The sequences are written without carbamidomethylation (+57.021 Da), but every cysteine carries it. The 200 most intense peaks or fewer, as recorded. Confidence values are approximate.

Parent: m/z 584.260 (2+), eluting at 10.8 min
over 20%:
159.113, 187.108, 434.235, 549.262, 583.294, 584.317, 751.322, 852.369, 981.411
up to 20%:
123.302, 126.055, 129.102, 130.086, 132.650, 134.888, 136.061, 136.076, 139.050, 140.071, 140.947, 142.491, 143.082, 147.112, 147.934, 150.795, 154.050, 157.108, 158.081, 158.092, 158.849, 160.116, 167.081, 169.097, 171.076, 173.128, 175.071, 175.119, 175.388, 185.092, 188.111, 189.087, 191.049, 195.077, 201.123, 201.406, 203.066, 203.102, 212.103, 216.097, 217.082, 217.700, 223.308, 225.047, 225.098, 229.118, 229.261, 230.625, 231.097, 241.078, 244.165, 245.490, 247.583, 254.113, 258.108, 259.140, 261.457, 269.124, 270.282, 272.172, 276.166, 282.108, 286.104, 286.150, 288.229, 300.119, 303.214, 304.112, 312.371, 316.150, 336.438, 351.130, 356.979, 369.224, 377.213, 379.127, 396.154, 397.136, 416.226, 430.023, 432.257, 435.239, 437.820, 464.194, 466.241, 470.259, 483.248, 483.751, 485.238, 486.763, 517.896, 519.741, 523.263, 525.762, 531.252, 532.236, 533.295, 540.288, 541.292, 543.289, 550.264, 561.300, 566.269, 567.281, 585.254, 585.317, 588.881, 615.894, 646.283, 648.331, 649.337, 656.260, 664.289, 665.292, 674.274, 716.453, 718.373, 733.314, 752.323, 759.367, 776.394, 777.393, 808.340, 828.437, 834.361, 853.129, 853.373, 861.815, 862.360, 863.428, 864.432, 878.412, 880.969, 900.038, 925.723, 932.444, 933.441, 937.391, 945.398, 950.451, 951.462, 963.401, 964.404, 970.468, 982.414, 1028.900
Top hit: SVETSDDGTTR - 99%
Mods: none
Labelled peaks:
a2	159.113
y9	981.411
y4	434.235
y8	852.369
b2	187.108
y7	751.322
y5	549.262
y9-H2O	963.401
y9 isotope	982.414
y6	664.289
y1	175.119
internal TS	189.087
y8 isotope	853.373
y9-H2O isotope	964.404
b3	316.150
internal TT-H2O	185.092
y2	276.166
y5 isotope	550.264
a2 isotope	160.116
y7 isotope	752.323
y8-H2O	834.361
y6 isotope	665.292
y1-NH3	158.092
internal ET	231.097
internal TT	203.102
y4 isotope	435.239
internal TS-H2O	171.076
y7-H2O	733.314
internal SD	203.066
y4-H2O	416.226
internal VE	229.118
internal SD-CO	175.071
b2 isotope	188.111
y2-NH3	259.140
y1-H2O	157.108
y3	377.213
internal TSD-H2O	286.104
y6-H2O	646.283
y5-NH3	532.236
y5-H2O	531.252
internal VE-CO	201.123
internal TSD	304.112
b2-H2O	169.097

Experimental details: Sample source (organism): Homo sapiens. Which fragmentation method? HCD.